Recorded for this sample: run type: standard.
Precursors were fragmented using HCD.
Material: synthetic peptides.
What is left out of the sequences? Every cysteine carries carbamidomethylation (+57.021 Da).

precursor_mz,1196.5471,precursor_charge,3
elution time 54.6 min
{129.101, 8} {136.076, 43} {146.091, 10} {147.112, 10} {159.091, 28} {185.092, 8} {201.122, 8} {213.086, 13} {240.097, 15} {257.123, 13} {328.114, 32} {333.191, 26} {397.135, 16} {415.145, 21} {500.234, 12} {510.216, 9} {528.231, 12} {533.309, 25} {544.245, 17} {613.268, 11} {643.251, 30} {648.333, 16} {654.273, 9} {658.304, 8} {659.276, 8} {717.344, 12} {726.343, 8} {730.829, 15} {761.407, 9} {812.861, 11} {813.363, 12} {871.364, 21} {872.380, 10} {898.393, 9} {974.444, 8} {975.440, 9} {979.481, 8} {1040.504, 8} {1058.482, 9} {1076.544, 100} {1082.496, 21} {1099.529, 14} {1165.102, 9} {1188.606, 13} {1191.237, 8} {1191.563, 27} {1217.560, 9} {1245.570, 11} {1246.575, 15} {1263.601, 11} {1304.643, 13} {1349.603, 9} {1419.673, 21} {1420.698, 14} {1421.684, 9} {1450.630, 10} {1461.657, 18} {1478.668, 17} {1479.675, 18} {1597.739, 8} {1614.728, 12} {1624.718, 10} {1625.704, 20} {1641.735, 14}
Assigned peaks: 147.11 [y1], 333.19 [y2], 533.31 [y4], 648.33 [y5], 761.41 [y6], 979.48 [y8], 1076.54 [y9], 1191.56 [y10], 1304.64 [y11], 1419.67 [y12], 257.12 [b2], 1099.53 [b9], 1349.60 [b11], 1478.67 [b12], 1641.74 [b13], 129.10 [y1-H2O], 240.10 [b2-NH3], 654.27 [b5-H2O], 898.39 [b7-NH3], 1082.50 [b9-NH3], 1245.57 [b10-NH3], 1461.66 [b12-NH3], 730.83 [b12-H2O++], 1624.72 [b13-NH3], 812.86 [b13-NH3++], 185.09 [internal-PS], 201.12 [internal-SL], 213.09 [internal-PD], 328.11 [internal-PDD], 415.15 [internal-PDDS], 528.23 [internal-PDDSL], 544.25 [internal-PSMLD], 643.25 [internal-PDDSLD], 136.08 [imm(Y)], 159.09 [imm(W)], 813.36 [b13-NH3++ iso1], 1246.58 [b10-NH3 iso1], 1479.68 [b12 iso1]
Shortlist:
1) QQWNDSRLAYSEYPDDSLDLDPSMLDSIWK - very strong
PTMs: none; Formula: C158H231N39O55S; Mass error: -0.1 ppm; Intensity explained: 71%; Backbone bonds with an ion: 15 of 29; Precursor neutral mass: 3586.619 Da; Stretches of unproven order: W3-A9, Y10-S11, P14-L18, S23-M24, S27-I28